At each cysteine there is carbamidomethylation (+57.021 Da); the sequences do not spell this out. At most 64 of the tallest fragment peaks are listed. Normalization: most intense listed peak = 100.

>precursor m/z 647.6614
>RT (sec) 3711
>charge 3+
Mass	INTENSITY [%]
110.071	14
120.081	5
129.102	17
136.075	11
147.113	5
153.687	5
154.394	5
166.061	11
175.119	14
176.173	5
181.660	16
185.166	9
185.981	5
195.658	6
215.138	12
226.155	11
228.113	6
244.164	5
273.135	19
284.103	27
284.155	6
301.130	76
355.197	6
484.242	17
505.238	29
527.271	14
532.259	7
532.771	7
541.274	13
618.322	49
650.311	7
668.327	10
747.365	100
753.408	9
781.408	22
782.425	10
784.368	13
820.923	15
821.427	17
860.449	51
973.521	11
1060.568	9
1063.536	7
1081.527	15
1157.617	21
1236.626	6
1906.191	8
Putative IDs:
* YHPKEEPSLIEINSER | 99%
Modified residues: none; Elemental formula: C85H133N23O29; Mass error: -0.8 ppm; Bond coverage: 9 of 15; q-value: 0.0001; From protein: Small ribosomal subunit protein bS16 (rpsP, P9WH53); Location: 40-55; Protein's organism: Mycobacterium tuberculosis; Order taken from the database: Y1-H2, P3-E6, N13-E15
Peak assignments:
| m/z | ion |
|---|---|
| 175.119 | y1 +R |
| 505.238 | y4 +NSE |
| 618.322 | y5 +I |
| 747.365 | y6 +E |
| 860.449 | y7 +I |
| 973.521 | y8 +L |
| 1060.568 | y9 +S |
| 1157.617 | y10 +P |
| 820.923 | y14^2 |
| 301.130 | b2 +YH |
| 784.368 | b6 |
| 1081.527 | b9 +PSL |
| 541.274 | b9^2 |
| 1063.536 | b9-H2O |
| 532.259 | b9-H2O^2 |
| 273.135 | a2 |
| 226.155 | internal PK |
| 355.197 | internal PKE |
| 484.242 | internal PKEE |
| 668.327 | internal PKEEPS |
| 110.071 | imm H |
| 136.075 | imm Y |
| 821.427 | y14^2+i |

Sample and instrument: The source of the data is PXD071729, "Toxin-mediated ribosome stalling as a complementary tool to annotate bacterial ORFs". Taxonomy: Mycobacterium tuberculosis H37Rv. Proteins were subjected to digestion with trypsin. The experiment used Orbitrap Eclipse as its mass spectrometer.